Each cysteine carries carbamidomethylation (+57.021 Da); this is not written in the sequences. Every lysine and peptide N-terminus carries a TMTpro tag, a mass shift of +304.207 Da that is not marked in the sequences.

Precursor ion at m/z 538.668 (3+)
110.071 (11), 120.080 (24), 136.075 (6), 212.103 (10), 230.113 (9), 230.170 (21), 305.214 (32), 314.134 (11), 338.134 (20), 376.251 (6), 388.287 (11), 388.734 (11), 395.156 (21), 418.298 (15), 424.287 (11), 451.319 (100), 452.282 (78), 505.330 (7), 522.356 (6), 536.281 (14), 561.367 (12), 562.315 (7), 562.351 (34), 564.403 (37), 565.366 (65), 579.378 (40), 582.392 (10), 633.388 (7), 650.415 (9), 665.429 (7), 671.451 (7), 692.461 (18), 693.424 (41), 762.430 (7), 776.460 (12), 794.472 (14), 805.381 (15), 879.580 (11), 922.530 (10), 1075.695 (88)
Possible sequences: {"FLQTQLQK": "confident"}
PTMs: only the fixed ones
Matched intensity: 59%
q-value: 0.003
Organism: Mus musculus
Peak labels: 120.080 -> imm. F; 212.103 -> internal QT-H2O; 230.113 -> internal QT; 305.214 -> tag ion; 424.287 -> a1; 451.319 -> y1; 452.282 -> b1; 561.367 -> y2-H2O; 562.351 -> y2-NH3; 565.366 -> b2; 579.378 -> y2; 665.429 -> a3; 692.461 -> y3; 693.424 -> b3; 776.460 -> b4-H2O; 794.472 -> b4; 922.530 -> b5

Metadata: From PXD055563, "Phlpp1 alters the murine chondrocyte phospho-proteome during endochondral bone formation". Species sampled: Mus musculus. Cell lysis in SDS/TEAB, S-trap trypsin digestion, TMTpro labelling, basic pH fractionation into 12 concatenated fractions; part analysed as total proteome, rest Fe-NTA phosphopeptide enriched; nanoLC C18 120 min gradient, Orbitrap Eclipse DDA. The sample: material: chondrocytes; extract: total protein (unenriched); fraction: 09. Proteolysis: trypsin.